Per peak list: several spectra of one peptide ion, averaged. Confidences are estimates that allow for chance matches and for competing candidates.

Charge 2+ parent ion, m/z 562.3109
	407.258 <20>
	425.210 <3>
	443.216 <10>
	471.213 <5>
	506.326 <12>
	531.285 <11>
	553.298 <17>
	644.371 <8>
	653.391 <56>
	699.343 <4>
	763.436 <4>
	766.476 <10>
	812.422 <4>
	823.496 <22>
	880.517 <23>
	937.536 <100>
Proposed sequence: GEGGGIFVLFK [near certain]
Modifications: none | Theoretical neutral mass: 1122.6073 Da | Intensity explained: 90%
Fragment ions: 407.258 y3 | 443.216 a6 | 471.213 b6 | 506.326 y4 | 553.298 p-18^2+ | 653.391 y5 | 766.476 y6 | 812.422 b9-18 | 823.496 y7 | 880.517 y8 | 937.536 y9

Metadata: Organism of origin: Zea mays. Fragmentation mode: CID.